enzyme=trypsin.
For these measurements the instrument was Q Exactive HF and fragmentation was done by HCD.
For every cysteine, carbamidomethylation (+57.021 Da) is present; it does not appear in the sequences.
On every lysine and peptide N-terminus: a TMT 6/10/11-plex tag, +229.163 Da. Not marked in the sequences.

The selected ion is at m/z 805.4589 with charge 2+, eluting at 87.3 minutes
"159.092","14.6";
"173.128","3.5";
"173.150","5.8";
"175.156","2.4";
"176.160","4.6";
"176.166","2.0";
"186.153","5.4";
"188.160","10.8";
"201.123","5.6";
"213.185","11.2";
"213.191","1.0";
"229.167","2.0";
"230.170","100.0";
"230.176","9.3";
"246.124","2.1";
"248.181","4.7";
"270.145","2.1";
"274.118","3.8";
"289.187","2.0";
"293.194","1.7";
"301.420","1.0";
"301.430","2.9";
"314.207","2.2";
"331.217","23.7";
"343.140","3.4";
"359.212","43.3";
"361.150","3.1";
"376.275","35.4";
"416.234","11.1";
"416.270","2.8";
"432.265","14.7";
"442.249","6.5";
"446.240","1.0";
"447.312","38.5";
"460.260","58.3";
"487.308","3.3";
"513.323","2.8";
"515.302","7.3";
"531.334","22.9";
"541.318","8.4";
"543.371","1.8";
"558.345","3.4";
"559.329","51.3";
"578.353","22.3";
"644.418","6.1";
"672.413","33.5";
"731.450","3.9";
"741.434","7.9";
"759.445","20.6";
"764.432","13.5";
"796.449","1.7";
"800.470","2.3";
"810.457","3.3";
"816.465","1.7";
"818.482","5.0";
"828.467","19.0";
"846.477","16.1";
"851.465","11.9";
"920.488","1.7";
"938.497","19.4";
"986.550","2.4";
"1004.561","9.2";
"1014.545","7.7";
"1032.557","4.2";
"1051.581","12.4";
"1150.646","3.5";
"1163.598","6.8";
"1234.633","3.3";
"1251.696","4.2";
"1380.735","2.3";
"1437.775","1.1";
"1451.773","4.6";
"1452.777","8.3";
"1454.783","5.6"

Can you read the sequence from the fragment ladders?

A precursor at m/z 805.4589 with charge 2+ means a neutral mass of 1608.903 Da.

The y series goes from the C-terminus, and its starting value is water plus a proton (19.018):
y1 376.275: +357.257 = K(+229.16)
y2 447.312: +71.037 = A
y3 578.353: +131.041 = M
y4 764.432: +186.079 = W
y5 851.465: +87.033 = S
y6 938.497: +87.032 = S
y7 1051.581: +113.084 = L/I
y8 1150.646: +99.065 = V
y9 1251.696: +101.050 = T
MH+ minus the last y ion: 358.21 = E with the terminal +229.16

b fragments, read from the N-terminus, starting with one proton (1.007):
b1 359.212: +358.205 = E with the terminal +229.16
b2 460.260: +101.048 = T
b3 559.329: +99.069 = V
b4 672.413: +113.084 = L/I
b5 759.445: +87.032 = S
b6 846.477: +87.032 = S
b7 1032.557: +186.080 = W
b8 1163.598: +131.041 = M
b9 1234.633: +71.035 = A
From: last b ion; to: whole peptide (MH+ - H2O); difference: 357.27 = K(+229.16)

Result: ETVLSSWMAK, 1608.895 Da (calculated). These steps cannot tell L from I.

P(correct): 0.99
Peaks accounted for:
imm(W) 159.092
internal TV-CO 173.128
internal TV 201.123
cleaved tag 230.170
internal SW-CO 246.124
internal SW 274.118
internal TVL 314.207
a1 331.217
internal SSW-H2O 343.140
b1 359.212
internal SSW 361.150
y1 376.275
a2 432.265
b2-H2O 442.249
y2 447.312
b2 460.260
a3 531.334
b3-H2O 541.318
b3 559.329
y3 578.353
a4 644.418
b4 672.413
a5 731.450
b5-H2O 741.434
b5 759.445
y4 764.432
parent-H2O++ 796.449
a6 818.482
b6-H2O 828.467
b6 846.477
y5 851.465
y6-H2O 920.488
y6 938.497
a7 1004.561
b7-H2O 1014.545
b7 1032.557
y7 1051.581
y8 1150.646
b8 1163.598
b9 1234.633
y9 1251.696